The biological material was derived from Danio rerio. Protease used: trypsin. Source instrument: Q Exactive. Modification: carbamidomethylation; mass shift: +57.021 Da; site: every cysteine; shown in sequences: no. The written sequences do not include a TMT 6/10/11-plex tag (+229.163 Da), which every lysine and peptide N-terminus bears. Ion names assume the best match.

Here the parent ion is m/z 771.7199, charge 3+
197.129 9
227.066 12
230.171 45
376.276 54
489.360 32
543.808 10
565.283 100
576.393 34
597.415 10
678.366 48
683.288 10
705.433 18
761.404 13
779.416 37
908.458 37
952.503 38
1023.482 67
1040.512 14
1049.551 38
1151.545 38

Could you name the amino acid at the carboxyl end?
That is lysine (K).

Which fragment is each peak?
376.276 y1, 489.360 y2, 576.393 y3, 705.433 y4, 952.503 y6, 1049.551 y7, 565.283 b3, 678.366 b4, 779.416 b5, 908.458 b6, 1023.482 b7, 1151.545 b8, 761.404 b5-H2O, 230.171 cleaved tag

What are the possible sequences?
YGDLTEDQLPSCESLK
Match confidence: probable, 90%

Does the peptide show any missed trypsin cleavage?
There are none.

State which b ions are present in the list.
b3, b4, b5, b6, b7 and b8.

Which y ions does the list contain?
y1, y2, y3, y4, y6 and y7.

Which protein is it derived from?
Phosphoglycerate mutase (pgam1b, B8A4H6), residues 142 to 157; number of other genes with the same peptide: 1.